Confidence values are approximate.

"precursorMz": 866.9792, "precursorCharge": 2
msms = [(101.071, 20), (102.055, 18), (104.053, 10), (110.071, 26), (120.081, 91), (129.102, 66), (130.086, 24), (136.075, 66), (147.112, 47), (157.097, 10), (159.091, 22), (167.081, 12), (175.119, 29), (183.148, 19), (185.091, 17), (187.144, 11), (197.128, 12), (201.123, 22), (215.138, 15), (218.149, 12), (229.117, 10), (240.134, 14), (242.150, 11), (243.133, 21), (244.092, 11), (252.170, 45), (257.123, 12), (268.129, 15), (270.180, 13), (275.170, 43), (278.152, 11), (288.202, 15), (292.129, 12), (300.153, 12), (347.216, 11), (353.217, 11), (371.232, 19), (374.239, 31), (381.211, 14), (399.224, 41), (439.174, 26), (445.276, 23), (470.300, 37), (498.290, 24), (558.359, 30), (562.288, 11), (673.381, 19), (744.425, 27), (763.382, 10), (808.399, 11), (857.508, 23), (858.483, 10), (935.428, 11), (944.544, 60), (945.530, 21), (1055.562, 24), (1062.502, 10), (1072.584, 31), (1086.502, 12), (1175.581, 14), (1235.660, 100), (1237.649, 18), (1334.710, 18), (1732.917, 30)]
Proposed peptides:
1. (fo)-KLEVYQSIADLAVGAK - 0.90
Modifications: formylation on the N-terminus; Elemental formula: C78H129N19O25; Monoisotopic mass: 1731.9407 Da; Error: +1.8 ppm; Matched intensity: 63%; Backbone bonds with an ion: 15 of 15; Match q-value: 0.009; Protein: Myosin-binding protein C, cardiac-type (Mybpc3, O70468); Residues: 540-555; Measured neutral mass: 1731.944 Da; Residues the ladder does not order: none
Assignments:
| m/z | ion |
|---|---|
| 1235.660 | y12 |
| 136.075 | immonium Y |
| 129.102 | a1 |
| 944.544 | y10 |
| 147.112 | y1 |
| 252.170 | b2-H2O |
| 275.170 | y3 |
| 399.224 | b3 |
| 374.239 | y4 |
| 1072.584 | y11 |
| 558.359 | y6 |
| 744.425 | y8 |
| 1055.562 | y11-NH3 |
| 130.086 | y1-NH3 |
| 498.290 | b4 |
| 857.508 | y9 |
| 445.276 | y5 |
| 201.123 | y2-NH3 |
| 243.133 | int LE |
| 101.071 | immonium Q |
| 673.381 | y7 |
| 371.232 | a3 |
| 1334.710 | y13 |
| 102.055 | immonium E |
| 215.138 | int LE-CO |
| 381.211 | b3-H2O |
| 1175.581 | b10 |
| 270.180 | b2 |
| 218.149 | y2 |
| 300.153 | int IAD |
| 292.129 | int YQ |
| 157.097 | b1 |
| 229.117 | int EV |

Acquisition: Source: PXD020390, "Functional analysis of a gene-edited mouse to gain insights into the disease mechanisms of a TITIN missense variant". Derived from Mus musculus. Sample conditions: material: heart. enzyme=trypsin. Data acquired on Q Exactive.